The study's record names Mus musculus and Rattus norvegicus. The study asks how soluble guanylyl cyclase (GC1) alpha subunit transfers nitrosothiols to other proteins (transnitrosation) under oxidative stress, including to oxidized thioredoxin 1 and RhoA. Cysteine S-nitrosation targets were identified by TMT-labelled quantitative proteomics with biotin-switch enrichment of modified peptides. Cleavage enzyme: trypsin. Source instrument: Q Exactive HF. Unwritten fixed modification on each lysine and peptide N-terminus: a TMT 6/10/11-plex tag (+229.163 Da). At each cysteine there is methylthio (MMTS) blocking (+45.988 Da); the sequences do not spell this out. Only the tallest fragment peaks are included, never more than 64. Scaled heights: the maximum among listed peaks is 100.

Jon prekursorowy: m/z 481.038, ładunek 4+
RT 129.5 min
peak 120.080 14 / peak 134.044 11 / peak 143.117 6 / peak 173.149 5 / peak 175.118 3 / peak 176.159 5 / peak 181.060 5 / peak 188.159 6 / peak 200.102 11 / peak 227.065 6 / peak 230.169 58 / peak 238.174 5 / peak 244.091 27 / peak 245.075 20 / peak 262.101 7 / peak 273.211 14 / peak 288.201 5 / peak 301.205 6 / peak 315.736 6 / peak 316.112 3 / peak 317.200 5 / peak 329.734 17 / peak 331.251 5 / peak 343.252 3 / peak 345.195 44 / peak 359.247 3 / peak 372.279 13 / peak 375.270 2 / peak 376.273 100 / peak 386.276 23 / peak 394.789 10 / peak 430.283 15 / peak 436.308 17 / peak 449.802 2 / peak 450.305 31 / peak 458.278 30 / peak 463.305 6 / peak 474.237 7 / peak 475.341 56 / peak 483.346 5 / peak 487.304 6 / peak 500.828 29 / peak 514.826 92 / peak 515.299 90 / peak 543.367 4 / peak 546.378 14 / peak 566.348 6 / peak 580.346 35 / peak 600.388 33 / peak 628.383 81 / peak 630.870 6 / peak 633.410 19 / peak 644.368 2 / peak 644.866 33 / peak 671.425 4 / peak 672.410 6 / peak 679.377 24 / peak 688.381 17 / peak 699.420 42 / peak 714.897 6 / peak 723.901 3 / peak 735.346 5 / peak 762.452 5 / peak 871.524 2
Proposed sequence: AKLQEMESAVK
Confidence in the match: near certain, 99%
Modifications: only the fixed ones
Calculated monoisotopic mass: 1920.1323 Da
Cleavages seen: 10 of 10
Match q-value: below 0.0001
Observed mass: 1920.123 Da
Order taken from the database: none
Fragment matches: {"whole tag": 230.169, "y2^2": 238.174, "a1": 273.211, "b1": 301.205, "b2^2": 329.734, "y1-NH3": 359.247, "y1": 376.273, "b3^2": 386.276, "b4^2": 450.305, "y2": 475.341, "b5^2": 514.826, "y3": 546.378, "b6^2": 580.346, "y4": 633.410, "b7^2": 644.866, "b8-H2O^2": 679.377, "b8^2": 688.381, "b9-H2O^2": 714.897, "b9^2": 723.901, "y5": 762.452}